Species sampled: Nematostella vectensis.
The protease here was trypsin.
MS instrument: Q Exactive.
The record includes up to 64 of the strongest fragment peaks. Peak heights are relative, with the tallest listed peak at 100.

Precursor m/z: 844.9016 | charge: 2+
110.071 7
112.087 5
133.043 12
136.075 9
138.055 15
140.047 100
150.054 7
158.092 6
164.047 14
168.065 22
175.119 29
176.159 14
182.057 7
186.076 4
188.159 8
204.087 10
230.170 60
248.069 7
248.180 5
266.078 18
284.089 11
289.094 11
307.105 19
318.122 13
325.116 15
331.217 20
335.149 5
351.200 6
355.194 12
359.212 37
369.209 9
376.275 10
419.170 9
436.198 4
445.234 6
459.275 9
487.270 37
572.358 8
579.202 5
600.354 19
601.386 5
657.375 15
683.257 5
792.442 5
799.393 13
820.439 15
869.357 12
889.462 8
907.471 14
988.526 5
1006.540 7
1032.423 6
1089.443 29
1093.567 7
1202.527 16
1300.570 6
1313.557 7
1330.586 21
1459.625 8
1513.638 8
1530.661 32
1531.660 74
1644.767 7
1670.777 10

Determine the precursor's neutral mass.
With 1.00728 as the proton mass, (m/z − 1.00728) × 2 = 1687.789 Da.

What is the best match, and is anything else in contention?
[+229.1629]-EQLGYSVSC[+57.0215]TC[+57.0215]R (99%)

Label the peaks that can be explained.
* 230.17 = tag ion
* 359.21 = b1
* 487.27 = b2
* 175.12 = y1
* 1089.44 = y9
* 1330.59 = y11
* 331.22 = a1
* 600.35 = b3
* 1202.53 = y10
* 820.44 = b5
* 657.38 = b4
* 907.47 = b6
* 318.12 = y2-NH3
* 133.04 = Imm-C(cam)
* 869.36 = y7
* 136.08 = Imm-Y
* 419.17 = y3-NH3
* 459.28 = a2
* 572.36 = a3
* 889.46 = b6-H2O
* 1093.57 = b8
* 1006.54 = b7
* 1313.56 = y11-NH3
* 158.09 = y1-NH3
* 1032.42 = y8
* 683.26 = y5
* 792.44 = a5
* 579.20 = y4-NH3
* 988.53 = b7-H2O
* 112.09 = Imm-R-NH3
* 335.15 = y2
* 436.20 = y3